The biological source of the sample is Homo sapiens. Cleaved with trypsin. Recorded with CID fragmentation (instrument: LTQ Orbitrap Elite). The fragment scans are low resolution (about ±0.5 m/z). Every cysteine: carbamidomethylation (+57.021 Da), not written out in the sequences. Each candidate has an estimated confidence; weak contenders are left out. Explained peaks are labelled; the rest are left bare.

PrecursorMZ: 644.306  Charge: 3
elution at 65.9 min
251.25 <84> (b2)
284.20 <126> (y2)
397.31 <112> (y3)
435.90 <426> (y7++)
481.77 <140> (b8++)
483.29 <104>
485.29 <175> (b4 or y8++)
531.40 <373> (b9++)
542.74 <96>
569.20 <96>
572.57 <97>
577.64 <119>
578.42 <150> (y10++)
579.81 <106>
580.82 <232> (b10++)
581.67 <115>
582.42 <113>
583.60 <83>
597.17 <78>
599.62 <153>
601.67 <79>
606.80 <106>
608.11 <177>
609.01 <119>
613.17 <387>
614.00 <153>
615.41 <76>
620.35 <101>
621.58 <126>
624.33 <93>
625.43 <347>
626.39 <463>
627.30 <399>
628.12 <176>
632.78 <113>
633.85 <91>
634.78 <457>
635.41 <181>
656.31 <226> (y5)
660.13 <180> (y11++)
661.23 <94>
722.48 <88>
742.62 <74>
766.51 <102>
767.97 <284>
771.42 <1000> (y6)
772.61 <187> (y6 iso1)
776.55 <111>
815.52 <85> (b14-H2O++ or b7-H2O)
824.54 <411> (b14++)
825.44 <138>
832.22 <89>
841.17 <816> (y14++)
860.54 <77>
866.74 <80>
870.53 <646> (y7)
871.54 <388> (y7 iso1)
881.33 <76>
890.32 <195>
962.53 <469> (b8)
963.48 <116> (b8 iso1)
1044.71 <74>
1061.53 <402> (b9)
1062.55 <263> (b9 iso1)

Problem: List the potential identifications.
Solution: SYFSQYGEVVDCVIMK[Label:13C(6)]
P(correct): 99%
Other contenders: none found

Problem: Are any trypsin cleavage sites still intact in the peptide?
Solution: Count: 0.